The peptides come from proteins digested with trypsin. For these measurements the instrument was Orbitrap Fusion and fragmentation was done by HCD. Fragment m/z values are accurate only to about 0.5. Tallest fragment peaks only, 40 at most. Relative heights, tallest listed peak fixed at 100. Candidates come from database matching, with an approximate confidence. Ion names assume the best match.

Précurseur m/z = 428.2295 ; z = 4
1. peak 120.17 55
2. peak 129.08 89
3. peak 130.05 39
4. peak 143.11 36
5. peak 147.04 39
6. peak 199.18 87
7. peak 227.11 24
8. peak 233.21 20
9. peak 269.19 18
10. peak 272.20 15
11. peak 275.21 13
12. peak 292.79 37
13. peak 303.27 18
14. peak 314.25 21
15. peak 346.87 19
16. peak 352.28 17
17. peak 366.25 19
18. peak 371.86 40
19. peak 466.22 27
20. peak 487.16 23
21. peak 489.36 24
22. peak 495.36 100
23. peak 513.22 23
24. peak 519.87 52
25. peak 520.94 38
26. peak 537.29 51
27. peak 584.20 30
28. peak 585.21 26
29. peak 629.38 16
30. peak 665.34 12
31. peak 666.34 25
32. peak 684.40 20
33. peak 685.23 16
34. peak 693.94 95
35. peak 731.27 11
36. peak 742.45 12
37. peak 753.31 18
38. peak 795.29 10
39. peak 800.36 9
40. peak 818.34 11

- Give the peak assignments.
  303.27: y(2) +KR, 466.22: y(3) +Y, 537.29: y(4) +A, 269.19: y(4)++, 666.34: y(5) +E, 753.31: y(6) +S, 665.34: y(11)++, 693.94: y(12)++ +G, 742.45: y(13)++ +P, 495.36: y(13)+++, 227.11: b(2) +II, 199.18: a(2), 120.17: F immonium

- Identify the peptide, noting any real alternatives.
  IIPGSRADFSEAYKR
Reliability: confident

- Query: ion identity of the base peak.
  Ion y(13)+++ is the peak at m/z 495.36: the last 13 residues (PGSRADFSEAYKR), charge 3+.

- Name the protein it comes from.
  2',3'-cyclic-nucleotide 3'-phosphodiesterase (Cnp, P16330), residues 88 to 102.

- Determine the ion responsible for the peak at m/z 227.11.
  m/z 227.11 is due to b(2), that is, the first 2 residues (II), charge 1+.